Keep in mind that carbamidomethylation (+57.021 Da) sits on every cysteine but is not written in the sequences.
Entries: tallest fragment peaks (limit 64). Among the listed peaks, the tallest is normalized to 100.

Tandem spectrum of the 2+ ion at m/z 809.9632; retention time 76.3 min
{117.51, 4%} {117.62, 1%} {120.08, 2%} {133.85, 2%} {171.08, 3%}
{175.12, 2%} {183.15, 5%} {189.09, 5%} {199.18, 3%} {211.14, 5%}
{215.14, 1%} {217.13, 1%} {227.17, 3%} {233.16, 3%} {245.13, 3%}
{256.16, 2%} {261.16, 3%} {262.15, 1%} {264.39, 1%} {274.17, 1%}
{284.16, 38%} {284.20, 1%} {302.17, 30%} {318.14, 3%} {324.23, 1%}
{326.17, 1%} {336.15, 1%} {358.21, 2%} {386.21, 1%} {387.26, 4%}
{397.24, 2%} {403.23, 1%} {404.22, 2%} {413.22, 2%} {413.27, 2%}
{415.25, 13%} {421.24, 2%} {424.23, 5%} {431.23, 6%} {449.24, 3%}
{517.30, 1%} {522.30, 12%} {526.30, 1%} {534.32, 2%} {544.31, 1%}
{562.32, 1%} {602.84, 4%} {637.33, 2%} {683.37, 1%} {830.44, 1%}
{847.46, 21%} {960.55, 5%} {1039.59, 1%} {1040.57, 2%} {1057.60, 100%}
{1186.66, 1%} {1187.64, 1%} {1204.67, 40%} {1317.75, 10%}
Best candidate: STIIFPLPIDFISR
Estimated confidence: very strong
Formula: C78H123N17O20
Monoisotopic mass: 1617.9130 Da
Precursor error: -0.7 ppm
Intensity explained: 90%
Bonds covered: 10 of 13
Measured neutral mass: 1617.912 Da
Peptide ends: one end was not made by the enzyme
Annotated peaks:
175.12,y1+
262.15,y2+
522.30,y4+
637.33,y5+
847.46,y7+
424.23,y7++
960.55,y8+
1057.60,y9+
1204.67,y10+
602.84,y10++
1317.75,y11+
189.09,b2+
302.17,b3+
415.25,b4+
562.32,b5+
358.21,y3-NH3+
830.44,y7-NH3+
1039.59,y9-H2O+
1040.57,y9-NH3+
1186.66,y10-H2O+
1187.64,y10-NH3+
171.08,b2-H2O+
284.16,b3-H2O+
397.24,b4-H2O+
544.31,b5-H2O+
274.17,a3+
387.26,a4+
534.32,a5+
183.15,internal-PL-CO
199.18,internal-II-CO
211.14,internal-PL
215.14,internal-TI
217.13,internal-FP-CO
227.17,internal-II
233.16,internal-IF-CO
245.13,internal-FP
261.16,internal-IF
324.23,internal-LPI
326.17,internal-PID
683.37,internal-PLPIDF
120.08,immonium F

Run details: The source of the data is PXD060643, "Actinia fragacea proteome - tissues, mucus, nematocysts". Organism(s): Actinia fragacea. Proteome survey of the sea anemone Actinia fragacea, comparing the venomous nematocyst extract with four tissues (acrorhagi, tentacles, mesenteric filaments, column) and mucus secretion. Nematocysts were isolated from pooled tentacles of specimen batches, and tissues and mucus were dissected from three specimens, to catalogue toxins, antimicrobial peptides and other bioactive proteins. Recorded for this sample: extract: SDT buffer protein extract, trypsin digest. Digest: trypsin. MS/MS on Q Exactive HF, fragmentation by HCD.